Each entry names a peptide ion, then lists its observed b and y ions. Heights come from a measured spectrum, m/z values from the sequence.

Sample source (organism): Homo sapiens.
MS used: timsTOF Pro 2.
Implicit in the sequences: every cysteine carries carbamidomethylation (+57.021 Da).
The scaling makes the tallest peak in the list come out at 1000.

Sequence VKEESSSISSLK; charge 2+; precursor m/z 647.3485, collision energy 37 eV
347.2289 : 375 (y3+)
357.2133 : 265 (b3+)
434.2609 : 313 (y4+)
547.3450 : 905 (y5+)
634.3770 : 801 (y6+)
660.3199 : 365 (b6+)
721.4091 : 469 (y7+)
808.4411 : 265 (y8+)
860.4360 : 204 (b8+)
937.4836 : 493 (y9+)
1066.5262 : 1000 (y10+)

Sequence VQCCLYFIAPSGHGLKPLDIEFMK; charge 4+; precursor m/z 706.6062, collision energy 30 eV
228.1343 : 149 (b2+)
388.1649 : 334 (b3+)
425.2217 : 156 (y3+)
496.7597 : 133 (y8++)
548.1956 : 147 (b4+)
554.2643 : 163 (y4+)
645.8599 : 294 (y11++)
661.2796 : 279 (b5+)
667.3484 : 282 (y5+)
742.9001 : 178 (y13++)
782.3753 : 77 (y6+)
786.4161 : 213 (y14++)
824.3430 : 415 (b6+)
834.9425 : 1000 (y15++)
870.4611 : 369 (y16++)
895.4594 : 80 (y7+)
916.4528 : 144 (b16++)
927.0031 : 467 (y17++)
971.4114 : 248 (b7+)
992.5121 : 87 (y8+)
1000.5374 : 323 (y18++)
1082.0690 : 149 (y19++)
1084.4955 : 105 (b8+)
1120.6071 : 93 (y9+)
1138.6111 : 196 (y20++)
1155.5326 : 118 (b9+)
1290.7126 : 69 (y11+)
1396.6388 : 109 (b12+)

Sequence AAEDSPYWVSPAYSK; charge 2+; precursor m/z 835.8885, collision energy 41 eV
387.1510 : 736 (b4+)
397.2082 : 352 (y3+)
468.2453 : 855 (y4+)
474.1831 : 251 (b5+)
565.2980 : 667 (y5+)
652.3301 : 1000 (y6+)
734.2991 : 686 (b7+)
751.3985 : 346 (y7+)
920.3785 : 786 (b8+)
937.4778 : 572 (y8+)
1019.4469 : 786 (b9+)
1197.5939 : 258 (y10+)
1274.5688 : 572 (b12+)

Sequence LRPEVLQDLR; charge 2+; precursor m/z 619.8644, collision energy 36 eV
270.1924 : 213 (b2+)
288.2030 : 385 (y2+)
403.2299 : 75 (y3+)
496.2878 : 227 (b4+)
531.2885 : 63 (y4+)
595.3562 : 139 (b5+)
644.3726 : 121 (y5+)
708.4403 : 258 (b6+)
743.4410 : 91 (y6+)
836.4988 : 45 (b7+)
872.4836 : 123 (y7+)
951.5258 : 1000 (b8+)
969.5364 : 712 (y8+)
1064.6099 : 50 (b9+)

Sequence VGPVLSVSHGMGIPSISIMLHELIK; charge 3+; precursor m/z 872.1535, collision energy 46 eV
254.1499 : 370 (b3+)
260.1969 : 423 (y2+)
373.2809 : 471 (y3+)
376.7369 : 827 (y6++)
466.3024 : 726 (b5+)
498.7992 : 529 (y8++)
502.3235 : 365 (y4+)
542.3152 : 327 (y9++)
553.3344 : 515 (b6+)
561.2922 : 880 (b12++)
598.8572 : 745 (y10++)
617.8343 : 399 (b13++)
639.3824 : 428 (y5+)
642.3732 : 688 (y11++)
690.8996 : 361 (y12++)
709.8766 : 399 (b15++)
739.4349 : 274 (b8+)
752.4665 : 404 (y6+)
876.4938 : 293 (b9+)
883.5070 : 899 (y7+)
931.9970 : 1000 (b19++)
933.5153 : 312 (b10+)
938.5128 : 394 (y17++)
996.5911 : 240 (y8+)
1075.0790 : 385 (y20++)
1083.6230 : 827 (y9+)
1121.5771 : 620 (b12+)
1121.5897 : 351 (b22++)
1196.7072 : 370 (y10+)
1234.6613 : 625 (b13+)
1234.6738 : 188 (b24++)
1283.7391 : 312 (y11+)
1380.7920 : 293 (y12+)
1681.9380 : 269 (y15+)

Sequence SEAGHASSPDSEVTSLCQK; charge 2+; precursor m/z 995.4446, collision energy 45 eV
435.2020 : 818 (y3+)
548.2861 : 167 (y4+)
553.2365 : 849 (b6+)
635.3181 : 697 (y5+)
640.2686 : 636 (b7+)
727.3005 : 651 (b8+)
736.3658 : 773 (y6+)
835.4342 : 591 (y7+)
1051.5088 : 379 (y9+)
1263.5885 : 1000 (y11+)
1437.6526 : 144 (y13+)

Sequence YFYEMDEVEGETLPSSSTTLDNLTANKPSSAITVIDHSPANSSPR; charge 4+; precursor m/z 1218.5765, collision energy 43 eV
474.2024 : 464 (b3+)
590.7889 : 1000 (y11++)
603.2449 : 671 (b4+)
728.3686 : 371 (y7+)
734.2854 : 479 (b5+)
815.4006 : 414 (y8+)
978.3550 : 614 (b7+)
1077.4233 : 400 (b8+)
1206.4659 : 579 (b9+)
1263.4874 : 529 (b10+)
1296.6543 : 643 (y25++)
1541.2760 : 322 (y30++)

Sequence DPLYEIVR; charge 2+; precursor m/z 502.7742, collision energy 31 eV
326.1711 : 329 (b3+)
387.2714 : 405 (y3+)
489.2344 : 75 (b4+)
516.3140 : 591 (y4+)
618.2770 : 599 (b5+)
679.3774 : 1000 (y5+)
792.4614 : 401 (y6+)

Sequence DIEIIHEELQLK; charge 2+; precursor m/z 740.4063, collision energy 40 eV
358.1609 : 743 (b3+)
471.2449 : 1000 (b4+)
501.3395 : 94 (y4+)
584.3290 : 429 (b5+)
630.3821 : 339 (y5+)
721.3879 : 271 (b6+)
759.4247 : 923 (y6+)
850.4305 : 408 (b7+)
896.4836 : 580 (y7+)
979.4731 : 236 (b8+)
1009.5677 : 502 (y8+)
1092.5571 : 202 (b9+)
1122.6517 : 331 (y9+)
1220.6157 : 322 (b10+)
1251.6943 : 202 (y10+)
1333.6998 : 124 (b11+)

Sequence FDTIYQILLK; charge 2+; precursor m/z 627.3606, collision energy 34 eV
260.1969 : 123 (y2+)
263.1026 : 98 (b2+)
364.1503 : 315 (b3+)
373.2809 : 191 (y3+)
477.2344 : 123 (b4+)
486.3650 : 270 (y4+)
614.4236 : 389 (y5+)
640.2977 : 72 (b5+)
768.3563 : 84 (b6+)
777.4869 : 1000 (y6+)
881.4404 : 62 (b7+)
890.5710 : 284 (y7+)
991.6187 : 187 (y8+)
994.5244 : 77 (b8+)
1106.6456 : 247 (y9+)
1107.6085 : 121 (b9+)